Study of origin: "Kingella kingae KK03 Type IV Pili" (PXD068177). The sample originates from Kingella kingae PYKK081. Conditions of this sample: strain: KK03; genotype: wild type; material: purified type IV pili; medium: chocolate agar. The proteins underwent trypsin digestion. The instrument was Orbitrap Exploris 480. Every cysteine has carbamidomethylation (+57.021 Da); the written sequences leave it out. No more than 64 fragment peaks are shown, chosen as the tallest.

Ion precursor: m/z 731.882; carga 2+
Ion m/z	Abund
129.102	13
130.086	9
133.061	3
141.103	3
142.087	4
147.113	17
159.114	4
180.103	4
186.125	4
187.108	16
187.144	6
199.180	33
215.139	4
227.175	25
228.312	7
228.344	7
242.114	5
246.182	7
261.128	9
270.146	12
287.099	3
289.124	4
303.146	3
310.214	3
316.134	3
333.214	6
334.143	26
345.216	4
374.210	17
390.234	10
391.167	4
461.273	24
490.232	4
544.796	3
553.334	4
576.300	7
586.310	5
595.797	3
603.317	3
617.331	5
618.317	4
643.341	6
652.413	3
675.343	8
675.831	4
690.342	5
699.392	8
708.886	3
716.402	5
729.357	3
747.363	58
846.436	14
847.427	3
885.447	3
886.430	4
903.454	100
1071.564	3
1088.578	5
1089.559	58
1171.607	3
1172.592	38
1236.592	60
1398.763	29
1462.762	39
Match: TLVM[Oxidation]VGVGNDAGSVK [99%]
Monoisotopic mass: 1461.7497 Da
Bonds covered: 11 of 14
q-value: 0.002
Protein match: PilA1 (pilA1, D4P893)
Residues: 115-129
Taxon: Kingella kingae
Measured neutral mass: 1461.749 Da
Cleavage: one end was not made by the enzyme
Fragment annotation: y1-H2O = 129.102; y1-NH3 = 130.086; y1 = 147.113; a2 = 187.144; b2 = 215.139; y2 = 246.182; internal GND = 287.099; y3 = 333.214; y4 = 390.234; y5 = 461.273; b6-CH4SO = 553.334; y6 = 576.300; b6 = 617.331; y7 = 690.342; b7 = 716.402; y8-H2O = 729.357; y8 = 747.363; y9 = 846.436; y10-H2O = 885.447; y10-NH3 = 886.430; y10 = 903.454; parent = 1462.762